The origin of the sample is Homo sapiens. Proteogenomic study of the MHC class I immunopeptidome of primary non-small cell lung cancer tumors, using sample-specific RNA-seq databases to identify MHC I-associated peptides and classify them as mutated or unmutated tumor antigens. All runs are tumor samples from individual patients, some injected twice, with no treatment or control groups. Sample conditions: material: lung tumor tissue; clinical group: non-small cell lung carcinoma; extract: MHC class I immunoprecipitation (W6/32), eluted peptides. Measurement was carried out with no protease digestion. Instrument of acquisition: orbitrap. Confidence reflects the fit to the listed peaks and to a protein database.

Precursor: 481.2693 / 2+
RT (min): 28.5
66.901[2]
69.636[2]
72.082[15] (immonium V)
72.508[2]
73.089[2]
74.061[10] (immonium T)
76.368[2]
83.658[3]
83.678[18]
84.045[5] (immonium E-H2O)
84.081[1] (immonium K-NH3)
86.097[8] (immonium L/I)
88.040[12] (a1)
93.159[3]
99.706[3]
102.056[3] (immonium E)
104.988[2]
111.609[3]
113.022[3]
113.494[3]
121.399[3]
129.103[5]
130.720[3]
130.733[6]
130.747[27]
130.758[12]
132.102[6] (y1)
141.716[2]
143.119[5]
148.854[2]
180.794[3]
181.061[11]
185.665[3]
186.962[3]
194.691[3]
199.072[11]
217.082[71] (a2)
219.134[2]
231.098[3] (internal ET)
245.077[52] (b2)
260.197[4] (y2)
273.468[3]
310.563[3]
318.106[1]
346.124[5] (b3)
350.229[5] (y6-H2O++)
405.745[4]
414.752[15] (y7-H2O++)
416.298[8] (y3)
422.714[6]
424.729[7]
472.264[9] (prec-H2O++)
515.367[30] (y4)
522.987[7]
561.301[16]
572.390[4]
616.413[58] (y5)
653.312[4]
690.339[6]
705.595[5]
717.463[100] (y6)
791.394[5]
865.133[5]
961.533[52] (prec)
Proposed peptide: DETTVRKL
Probability: 0.99
Explained intensity: 68%
Backbone bonds with an ion: 6 of 7
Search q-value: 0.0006
From protein: Protein ENL (MLLT1, Q03111)
Protein positions: 543-550
Order taken from the database: D1-E2